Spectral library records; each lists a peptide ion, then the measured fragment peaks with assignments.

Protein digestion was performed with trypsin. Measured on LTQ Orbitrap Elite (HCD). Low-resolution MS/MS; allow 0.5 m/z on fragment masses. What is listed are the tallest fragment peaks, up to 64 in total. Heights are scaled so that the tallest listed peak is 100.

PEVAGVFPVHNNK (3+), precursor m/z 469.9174
    1082.6 / 6 <y10>
    1011.6 / 8 <y9>
    856.5 / 9 <y7+i>
    855.5 / 26 <y7>
    793.5 / 7
    792.5 / 8
    710.4 / 11
    709.4 / 40 <y6+i>
    708.4 / 100 <y6>
    701.4 / 6 <b7+i>
    700.4 / 13 <b7>
    692.4 / 7 <y6-NH3+i>
    691.4 / 14 <y6-NH3>
    672.4 / 6
    630.6 / 9
    612.3 / 7 <y5+i>
    611.4 / 19 <y5>
    591.5 / 6 <y11²⁺>
    580.4 / 9
    562.3 / 6
    554.4 / 11 <b6+i>
    553.4 / 36 <b6>
    542.5 / 6
    541.8 / 10 <y10²⁺>
    526.3 / 9
    525.3 / 27
    513.3 / 10 <y4+i>
    512.3 / 51 <y4>
    506.4 / 8 <y9²⁺>
    495.3 / 9 <y4-NH3>
    461.0 / 9
    460.3 / 27
    455.3 / 8 <b5+i>
    454.3 / 34 <b5>
    448.3 / 6
    428.4 / 29 <y7²⁺>
    426.2 / 12 <a5>
    397.2 / 10 <b4>
    375.2 / 20 <y3>
    354.9 / 69 <y6²⁺>
    347.3 / 6
    346.4 / 11
    337.3 / 8
    334.3 / 6
    327.2 / 13
    326.2 / 35 <b3>
    299.3 / 11
    256.7 / 13 <y4²⁺>
    252.1 / 8
    244.2 / 7 <y2-NH3>
    229.1 / 8
    228.1 / 24
    227.1 / 52 <b2>
    201.1 / 11
    200.2 / 6
    199.1 / 32 <a2>
    197.2 / 6
    183.2 / 11
    171.1 / 6
    169.2 / 11
    147.1 / 11 <y1>
    130.0 / 9
    129.1 / 22
    128.1 / 26
Probability correct: 0.99

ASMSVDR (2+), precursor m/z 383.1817
    704.3 / 5
    695.3 / 7 <y6+i>
    694.3 / 21 <y6>
    665.4 / 4
    608.4 / 10 <y5+i>
    607.4 / 49 <y5>
    589.3 / 5 <y5-H2O>
    552.3 / 7
    551.3 / 6
    549.3 / 6
    548.3 / 9
    488.3 / 4
    487.3 / 5
    477.2 / 16 <y4+i>
    476.2 / 100 <y4>
    459.3 / 5 <y4-NH3>
    450.2 / 4
    449.2 / 12
    390.2 / 5 <y3+i>
    389.2 / 15 <y3>
    372.2 / 4 <y3-NH3>
    355.3 / 6
    338.9 / 5
    335.2 / 11
    305.2 / 4
    290.2 / 11 <y2 or b3>
    280.3 / 5
    273.1 / 9 <y2-NH3 or b3-NH3>
    272.2 / 7
    271.4 / 4
    270.2 / 11
    261.1 / 4
    253.2 / 6
    249.1 / 5
    219.0 / 9
    217.1 / 7
    214.2 / 9
    204.1 / 17
    201.2 / 4
    199.1 / 4
    191.1 / 15
    189.1 / 18
    187.1 / 4
    186.1 / 8
    185.1 / 10
    176.0 / 5
    175.1 / 40 <y1>
    173.1 / 6
    171.0 / 5
    170.1 / 4
    159.1 / 19 <b2>
    158.1 / 8 <y1-NH3>
    147.1 / 8
    144.0 / 20
    143.1 / 15
    136.1 / 11
    131.1 / 25 <a2>
    130.1 / 5
    129.1 / 15
    113.0 / 7
    104.1 / 50 <M immonium>
    88.0 / 7
    87.1 / 4
    86.0 / 21
Probability correct: 0.99

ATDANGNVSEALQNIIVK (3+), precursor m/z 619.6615
    1115.7 / 19 <y10+i>
    1114.7 / 40 <y10>
    1031.5 / 9 <b11+i>
    1030.5 / 21 <b11>
    1028.7 / 14 <y9+i>
    1027.7 / 34 <y9>
    1013.5 / 13
    996.5 / 11
    995.5 / 13
    959.5 / 15 <b10>
    942.4 / 11 <b10-H2O+i>
    941.4 / 15 <b10-H2O>
    899.6 / 27 <y8+i>
    898.6 / 56 <y8>
    828.5 / 26 <y7+i>
    827.6 / 57 <y7>
    813.4 / 9
    812.4 / 11 <b9-H2O>
    744.4 / 10 <b8+i>
    743.4 / 26 <b8>
    727.3 / 9 <b8-NH3+i>
    726.3 / 24 <b8-NH3>
    725.4 / 10 <b8-H2O>
    715.5 / 40 <y6+i>
    714.5 / 100 <y6>
    698.4 / 15 <y6-NH3+i>
    697.4 / 29 <y6-NH3>
    644.3 / 24 <b7>
    627.3 / 20 <b7-NH3 or b13-H2O²⁺>
    626.3 / 10 <b7-H2O>
    610.4 / 12
    587.4 / 13 <y5+i>
    586.5 / 47 <y5>
    571.3 / 10
    540.3 / 10
    498.5 / 35
    473.3 / 13
    472.3 / 21 <y4>
    471.4 / 11 <b10-H2O²⁺>
    469.3 / 13
    456.3 / 11 <b5-NH3>
    452.2 / 9
    414.4 / 15 <y7²⁺>
    406.9 / 23 <b9-H2O²⁺>
    398.4 / 12
    360.3 / 11
    359.3 / 35 <y3 or b4>
    357.3 / 11
    356.3 / 17
    349.0 / 9
    341.2 / 13 <b4-H2O or y3-H2O>
    288.1 / 20 <b3>
    270.2 / 10 <b3-H2O>
    246.2 / 37 <y2>
    243.2 / 12
    228.2 / 9 <y2-H2O>
    217.2 / 15
    215.2 / 9
    201.1 / 9
    200.1 / 9
    199.1 / 19
    187.2 / 9
    173.1 / 25 <b2>
    157.1 / 10
Probability correct: 0.99

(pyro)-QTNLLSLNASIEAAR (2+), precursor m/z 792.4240
    1190.8 / 25
    1145.8 / 28
    1144.8 / 26 <y11>
    1069.3 / 24
    1032.7 / 100
    1031.6 / 87 <y10>
    999.7 / 24
    953.2 / 26
    945.7 / 27
    924.4 / 24
    879.0 / 24
    843.4 / 36
    832.5 / 37
    831.6 / 43 <y8>
    814.4 / 24 <y8-NH3>
    785.4 / 28
    755.9 / 28
    739.1 / 25
    719.7 / 27
    718.4 / 27
    717.2 / 30 <y7>
    707.6 / 54
    698.0 / 24
    687.5 / 30
    673.1 / 38
    657.0 / 29
    640.0 / 28
    630.1 / 27
    590.0 / 34
    572.4 / 26
    564.0 / 56
    558.1 / 33
    555.1 / 24
    548.8 / 40
    542.9 / 27
    518.5 / 24
    515.6 / 44
    492.2 / 31
    480.1 / 25
    446.2 / 28 <y4>
    440.1 / 38 <b4>
    433.1 / 35
    420.1 / 28
    412.2 / 86
    406.2 / 29
    389.2 / 24
    375.2 / 24
    374.3 / 27
    359.4 / 32 <y7²⁺>
    327.1 / 99 <b3>
    326.2 / 29
    283.1 / 39
    281.1 / 36
    249.0 / 26
    246.1 / 24 <y2>
    233.1 / 29
    227.4 / 40
    213.1 / 28 <b2>
    199.1 / 31
    175.0 / 39 <y1>
    173.0 / 40
    171.2 / 32
    147.1 / 27
    136.0 / 90
Probability correct: 0.99